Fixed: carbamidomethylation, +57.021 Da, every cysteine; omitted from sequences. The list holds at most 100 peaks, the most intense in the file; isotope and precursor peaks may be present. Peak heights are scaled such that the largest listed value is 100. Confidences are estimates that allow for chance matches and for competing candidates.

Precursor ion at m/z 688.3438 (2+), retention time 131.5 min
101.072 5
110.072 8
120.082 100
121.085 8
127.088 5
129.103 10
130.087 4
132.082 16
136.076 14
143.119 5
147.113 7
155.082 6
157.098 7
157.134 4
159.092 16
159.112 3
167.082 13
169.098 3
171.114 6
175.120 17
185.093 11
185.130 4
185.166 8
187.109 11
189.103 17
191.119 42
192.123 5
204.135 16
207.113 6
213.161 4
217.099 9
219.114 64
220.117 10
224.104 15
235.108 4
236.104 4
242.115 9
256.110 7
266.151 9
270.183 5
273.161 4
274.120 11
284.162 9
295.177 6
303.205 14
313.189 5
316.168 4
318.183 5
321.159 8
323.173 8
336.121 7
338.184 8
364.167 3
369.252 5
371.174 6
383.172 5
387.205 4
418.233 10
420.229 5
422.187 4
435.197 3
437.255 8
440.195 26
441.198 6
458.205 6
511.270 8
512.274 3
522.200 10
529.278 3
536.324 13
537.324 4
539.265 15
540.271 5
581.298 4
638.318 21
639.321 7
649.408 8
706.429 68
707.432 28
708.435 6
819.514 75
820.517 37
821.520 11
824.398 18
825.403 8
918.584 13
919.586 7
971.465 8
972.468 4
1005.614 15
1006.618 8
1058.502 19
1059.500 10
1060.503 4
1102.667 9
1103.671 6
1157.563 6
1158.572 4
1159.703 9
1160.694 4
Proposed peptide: FAVSFWGYDVGK [secure]
Modified residues: none
Elemental formula: C68H90N14O17
Theoretical neutral mass: 1374.6608 Da
Intensity explained: 40%
Bond coverage: 10 of 11
Order not fixed by the main ion series: F1-A2
Peaks accounted for: immonium F at 120.082; b2 at 219.114; a2 at 191.119; y6 at 638.318; y9 at 1058.502; y7 at 824.398; y2 at 204.135; immonium W at 159.092; immonium Y at 136.076; y3 at 303.205; y2-NH3 at 187.109; y9 M+1 at 1059.500; y4 at 418.233; y1-H2O at 129.103; WGYD internal at 522.200; b2 M+1 at 220.117; y8 at 971.465; y7 M+1 at 825.403; immonium F M+1 at 121.085; y1 at 147.113; GYD internal at 336.121; y6 M+1 at 639.321; y10 at 1157.563; b3 at 318.183; a2 M+1 at 192.123; y1-NH3 at 130.087; y5 at 581.298; y9 M+2 at 1060.503; y8 M+1 at 972.468; b4-H2O at 387.205; y10 M+1 at 1158.572

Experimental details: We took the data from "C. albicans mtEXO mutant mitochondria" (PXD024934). The sample was sourced from Candida albicans. Sample conditions: material: isolated mitochondria; extract: FASP trypsin digest. Proteins were proteolysed with trypsin. Tandem mass spectra were obtained on LTQ Orbitrap Elite by means of HCD fragmentation.